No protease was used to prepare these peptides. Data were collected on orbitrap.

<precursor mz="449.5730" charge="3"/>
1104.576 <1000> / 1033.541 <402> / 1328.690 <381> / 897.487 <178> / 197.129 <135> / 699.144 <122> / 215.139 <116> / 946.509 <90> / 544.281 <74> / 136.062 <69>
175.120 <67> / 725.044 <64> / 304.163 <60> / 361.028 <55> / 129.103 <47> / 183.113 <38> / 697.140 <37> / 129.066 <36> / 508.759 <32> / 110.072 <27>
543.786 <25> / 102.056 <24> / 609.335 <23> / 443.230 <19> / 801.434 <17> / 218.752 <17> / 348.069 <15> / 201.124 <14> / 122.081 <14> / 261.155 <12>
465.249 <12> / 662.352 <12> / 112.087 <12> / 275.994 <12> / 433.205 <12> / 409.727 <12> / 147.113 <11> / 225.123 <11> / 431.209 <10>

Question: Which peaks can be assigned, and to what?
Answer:
- 102.056: a1
- 112.087: immonium R-NH3
- 175.120: y1
- 215.139: a2
- 225.123: b2-H2O
- 304.163: y2
- 409.727: y6²⁺
- 433.205: y3
- 465.249: y7-NH3²⁺
- 508.759: y8-NH3²⁺
- 543.786: y9-H2O²⁺
- 609.335: y10²⁺
- 662.352: y5
- 897.487: b8-NH3
- 946.509: y7
- 1033.541: y8
- 1104.576: y9

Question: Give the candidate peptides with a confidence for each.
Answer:
1) EIASQRTKEER - 99%

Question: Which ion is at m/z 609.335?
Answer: The ion observed at m/z 609.335 is y10²⁺. It represents the last 10 residues (IASQRTKEER), charge 2+.

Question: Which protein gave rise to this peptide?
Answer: Serine/threonine-protein kinase RIO1 (RIOK1, Q9BRS2), residues 404 to 414.

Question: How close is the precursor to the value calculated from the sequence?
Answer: The m/z calculates to 449.5723, so the error is +1.6 ppm.